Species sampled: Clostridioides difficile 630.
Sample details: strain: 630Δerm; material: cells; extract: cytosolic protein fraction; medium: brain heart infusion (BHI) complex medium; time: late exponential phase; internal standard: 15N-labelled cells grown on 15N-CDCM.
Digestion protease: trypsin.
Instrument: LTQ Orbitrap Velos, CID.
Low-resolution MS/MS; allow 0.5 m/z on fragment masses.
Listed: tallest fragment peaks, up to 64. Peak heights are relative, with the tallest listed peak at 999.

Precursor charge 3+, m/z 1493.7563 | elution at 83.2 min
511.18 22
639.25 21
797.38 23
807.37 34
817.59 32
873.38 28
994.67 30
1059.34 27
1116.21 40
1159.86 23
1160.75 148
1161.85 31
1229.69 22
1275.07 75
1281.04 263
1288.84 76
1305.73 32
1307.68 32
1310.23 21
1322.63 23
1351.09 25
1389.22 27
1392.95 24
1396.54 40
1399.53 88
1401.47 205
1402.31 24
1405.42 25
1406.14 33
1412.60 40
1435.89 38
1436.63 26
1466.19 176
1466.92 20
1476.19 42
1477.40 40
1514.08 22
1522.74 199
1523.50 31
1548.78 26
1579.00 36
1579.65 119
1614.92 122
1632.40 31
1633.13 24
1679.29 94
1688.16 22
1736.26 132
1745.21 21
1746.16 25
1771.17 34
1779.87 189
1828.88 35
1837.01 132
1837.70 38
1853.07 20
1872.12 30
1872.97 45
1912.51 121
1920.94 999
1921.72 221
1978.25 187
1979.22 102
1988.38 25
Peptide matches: not identified
Observed mass: 4478.247 Da